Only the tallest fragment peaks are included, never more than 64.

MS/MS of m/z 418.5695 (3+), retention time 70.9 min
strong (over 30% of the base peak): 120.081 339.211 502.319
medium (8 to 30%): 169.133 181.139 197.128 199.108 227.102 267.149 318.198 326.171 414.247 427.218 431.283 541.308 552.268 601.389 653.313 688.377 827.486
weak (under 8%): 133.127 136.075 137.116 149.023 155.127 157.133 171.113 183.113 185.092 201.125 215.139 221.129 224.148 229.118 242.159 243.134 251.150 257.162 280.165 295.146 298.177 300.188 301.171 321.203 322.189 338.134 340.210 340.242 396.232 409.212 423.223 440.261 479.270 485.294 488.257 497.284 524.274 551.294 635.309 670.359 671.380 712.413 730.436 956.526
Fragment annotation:
171.113  a2
181.139  y1
199.108  b2
280.165  b3-H2O
298.177  b3
300.188  y2-H2O
301.171  y2-NH3
318.198  y2
322.189  int AIH
326.171  int PVE
409.212  b4-H2O
414.247  y7 2+
423.223  int PVEP
427.218  b4
431.283  y3
485.294  y4-NH3
502.319  y4
524.274  b5
552.268  int PVEPE
601.389  y5
635.309  b6-H2O
653.313  b6
712.413  y6-H2O
730.436  y6
827.486  y7
956.526  y8
Match: TPVEPEVAIHR[Label:13C(6)] [0.99]
Mods: a heavy SILAC label on R11 | Molecular formula: C49[13C]6H90N16O17 | Monoisotopic mass: 1252.6871 Da | Share of listed intensity explained: 42% | Bonds covered: 9 of 10 | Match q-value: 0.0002 | From protein: Small ribosomal subunit protein uS10 (RPS20, P60866) | Protein positions: 9-19 | Observed mass: 1252.687 Da

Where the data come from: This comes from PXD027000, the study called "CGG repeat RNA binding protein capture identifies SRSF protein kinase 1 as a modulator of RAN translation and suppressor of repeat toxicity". Sample source (organism): Homo sapiens. Conditions of this sample: strain: HEK293T; material: cells; extract: FLAG pull-down of PP7-tagged RNA. The proteins had been digested by trypsin. Acquired on Orbitrap Fusion with HCD.